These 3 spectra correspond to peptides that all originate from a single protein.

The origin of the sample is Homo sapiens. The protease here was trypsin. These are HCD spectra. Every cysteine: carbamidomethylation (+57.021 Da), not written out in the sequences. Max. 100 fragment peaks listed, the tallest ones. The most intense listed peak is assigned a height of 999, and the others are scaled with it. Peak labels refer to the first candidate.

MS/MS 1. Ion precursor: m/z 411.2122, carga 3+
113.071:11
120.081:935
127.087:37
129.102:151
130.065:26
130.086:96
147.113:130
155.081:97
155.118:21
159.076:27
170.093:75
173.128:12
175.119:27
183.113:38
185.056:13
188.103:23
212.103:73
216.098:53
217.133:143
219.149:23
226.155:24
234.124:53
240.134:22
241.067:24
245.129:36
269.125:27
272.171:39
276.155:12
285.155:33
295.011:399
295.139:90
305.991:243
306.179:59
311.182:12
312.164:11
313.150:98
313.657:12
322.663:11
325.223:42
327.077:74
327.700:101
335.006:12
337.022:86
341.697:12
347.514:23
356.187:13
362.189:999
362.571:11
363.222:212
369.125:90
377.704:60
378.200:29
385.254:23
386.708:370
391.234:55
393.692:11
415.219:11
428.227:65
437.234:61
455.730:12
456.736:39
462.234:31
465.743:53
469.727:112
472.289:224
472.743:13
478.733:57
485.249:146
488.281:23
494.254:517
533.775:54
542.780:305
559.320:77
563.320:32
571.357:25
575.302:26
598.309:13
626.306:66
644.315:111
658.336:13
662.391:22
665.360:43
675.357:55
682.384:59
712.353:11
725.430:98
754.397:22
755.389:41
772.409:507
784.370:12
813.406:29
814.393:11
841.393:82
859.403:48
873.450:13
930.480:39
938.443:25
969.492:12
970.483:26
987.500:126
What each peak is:
- 147.113: y1
- 276.155: y2
- 462.234: y3
- 675.357: y5
- 772.409: y6
- 386.708: y6(2+)
- 873.450: y7
- 437.234: y7(2+)
- 930.480: y8
- 465.743: y8(2+)
- 987.500: y9
- 494.254: y9(2+)
- 542.780: y10(2+)
- 362.189: y10(3+)
- 245.129: b2
- 129.102: y1-H2O
- 130.086: y1-NH3
- 658.336: y5-NH3
- 754.397: y6-H2O
- 755.389: y6-NH3
- 377.704: y6-H2O(2+)
- 428.227: y7-H2O(2+)
- 456.736: y8-H2O(2+)
- 969.492: y9-H2O
- 485.249: y9-H2O(2+)
- 533.775: y10-H2O(2+)
- 217.133: a2
- 127.087: internal-PG-CO
- 155.081: internal-PG
- 159.076: internal-GT
- 212.103: internal-PGG
- 216.098: internal-GGT
- 311.182: internal-PGR
- 313.150: internal-PGGT
- 626.306: internal-PGRWE
- 120.081: immonium F
Leading candidate: FPGGTPGRWEK (0.99)

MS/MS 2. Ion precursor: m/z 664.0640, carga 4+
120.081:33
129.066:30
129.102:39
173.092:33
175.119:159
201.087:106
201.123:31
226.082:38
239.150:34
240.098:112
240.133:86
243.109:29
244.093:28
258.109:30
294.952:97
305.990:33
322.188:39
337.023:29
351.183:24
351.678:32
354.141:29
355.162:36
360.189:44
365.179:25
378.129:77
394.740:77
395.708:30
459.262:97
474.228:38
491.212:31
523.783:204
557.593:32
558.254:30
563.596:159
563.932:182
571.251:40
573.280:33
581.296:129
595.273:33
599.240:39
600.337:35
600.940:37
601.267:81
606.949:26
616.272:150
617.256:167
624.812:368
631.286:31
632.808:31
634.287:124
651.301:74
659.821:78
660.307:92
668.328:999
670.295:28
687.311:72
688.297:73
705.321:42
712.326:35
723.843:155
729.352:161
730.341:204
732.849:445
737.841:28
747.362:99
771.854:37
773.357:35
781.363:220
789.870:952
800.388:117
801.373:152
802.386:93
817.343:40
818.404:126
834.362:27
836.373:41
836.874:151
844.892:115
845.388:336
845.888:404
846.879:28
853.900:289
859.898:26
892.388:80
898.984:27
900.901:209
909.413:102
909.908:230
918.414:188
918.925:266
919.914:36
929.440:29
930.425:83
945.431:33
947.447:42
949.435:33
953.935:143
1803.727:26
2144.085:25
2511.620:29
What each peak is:
- 175.119: y1
- 394.740: y6(2+)
- 459.262: y7(2+)
- 523.783: y8(2+)
- 581.296: y9(2+)
- 624.812: y10(2+)
- 668.328: y11(2+)
- 732.849: y12(2+)
- 789.870: y13(2+)
- 853.900: y14(2+)
- 918.414: y15(2+)
- 953.935: y16(2+)
- 712.326: y18(3+)
- 634.287: b5
- 747.362: b6
- 818.404: b7
- 947.447: b8
- 474.228: b8(2+)
- 595.273: b10(2+)
- 659.821: y11-NH3(2+)
- 723.843: y12-H2O(2+)
- 781.363: y13-NH3(2+)
- 844.892: y14-H2O(2+)
- 845.388: y14-NH3(2+)
- 909.413: y15-H2O(2+)
- 909.908: y15-NH3(2+)
- 945.431: y16-NH3(2+)
- 239.150: b2-H2O
- 240.133: b2-NH3
- 120.081: b2-H2O(2+)
- 355.162: b3-NH3
- 616.272: b5-H2O
- 617.256: b5-NH3
- 729.352: b6-H2O
- 730.341: b6-NH3
- 365.179: b6-H2O(2+)
- 800.388: b7-H2O
- 801.373: b7-NH3
- 929.440: b8-H2O
- 930.425: b8-NH3
- 173.092: internal-AE-CO
- 201.087: internal-AE
- 201.123: internal-SL
- 226.082: internal-NE-H2O
- 240.098: internal-EQ-H2O
- 243.109: internal-QN
- 244.093: internal-NE
- 258.109: internal-EQ
- 378.129: internal-DFD
- 491.212: internal-DFDI
- 845.888: y14-NH3(2+) M+1
Leading candidate: QKDFDIAEQNESSDEESLRKER (0.99)

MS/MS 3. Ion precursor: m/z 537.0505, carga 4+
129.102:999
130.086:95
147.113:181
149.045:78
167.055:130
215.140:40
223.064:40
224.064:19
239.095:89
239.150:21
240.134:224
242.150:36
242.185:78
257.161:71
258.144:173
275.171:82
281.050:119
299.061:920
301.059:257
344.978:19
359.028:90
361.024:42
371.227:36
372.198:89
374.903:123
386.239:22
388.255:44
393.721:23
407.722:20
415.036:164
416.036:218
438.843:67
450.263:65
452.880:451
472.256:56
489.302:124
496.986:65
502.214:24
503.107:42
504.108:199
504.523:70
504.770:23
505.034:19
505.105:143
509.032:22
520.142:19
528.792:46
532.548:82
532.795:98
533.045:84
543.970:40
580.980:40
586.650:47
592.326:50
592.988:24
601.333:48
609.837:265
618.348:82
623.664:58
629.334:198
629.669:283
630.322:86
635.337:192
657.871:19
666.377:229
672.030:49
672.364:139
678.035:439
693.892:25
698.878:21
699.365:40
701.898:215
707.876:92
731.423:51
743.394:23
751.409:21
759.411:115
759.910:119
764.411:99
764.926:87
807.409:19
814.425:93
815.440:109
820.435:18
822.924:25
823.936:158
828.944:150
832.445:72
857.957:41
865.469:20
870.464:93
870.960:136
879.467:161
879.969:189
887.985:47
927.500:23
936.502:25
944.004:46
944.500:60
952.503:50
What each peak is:
- 147.113: y1
- 275.171: y2
- 388.255: y3
- 489.302: y4
- 618.348: y5
- 731.423: y6
- 609.837: y10(2+)
- 666.377: y11(2+)
- 701.898: y12(2+)
- 759.411: y13(2+)
- 823.936: y14(2+)
- 887.985: y15(2+)
- 592.326: y15(3+)
- 952.503: y16(2+)
- 635.337: y16(3+)
- 678.035: y17(3+)
- 242.185: b2
- 371.227: b3
- 743.394: b6
- 372.198: b6(2+)
- 814.425: b7
- 407.722: b7(2+)
- 927.500: b8
- 707.876: b12(2+)
- 472.256: b12(3+)
- 764.411: b13(2+)
- 828.944: b14(2+)
- 879.467: b15(2+)
- 586.650: b15(3+)
- 129.102: y1-H2O
- 130.086: y1-NH3
- 257.161: y2-H2O
- 258.144: y2-NH3
- 944.500: y8-NH3
- 601.333: y10-NH3(2+)
- 657.871: y11-NH3(2+)
- 944.004: y16-NH3(2+)
- 698.878: b12-H2O(2+)
- 699.365: b12-NH3(2+)
- 820.435: b14-NH3(2+)
- 870.464: b15-H2O(2+)
- 870.960: b15-NH3(2+)
- 532.548: precursor-H2O(4+)
- 532.795: precursor-NH3(4+)
- 386.239: internal-KEK
- 502.214: internal-EKED
- 533.045: precursor-NH3(4+) M+1
- 759.910: y13(2+) M+1
- 879.969: b15(2+) M+1
Leading candidate: LKEKEDALTRTELETLQK (0.99)

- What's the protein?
  DnaJ homolog subfamily C member 1 (DNAJC1, Q96KC8).

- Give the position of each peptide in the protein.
  LKEKEDALTRTELETLQK (257-274), FPGGTPGRWEK (345-355), QKDFDIAEQNESSDEESLRKER (468-489).

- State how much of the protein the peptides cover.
  Out of 554 residues, 51; that is 9%.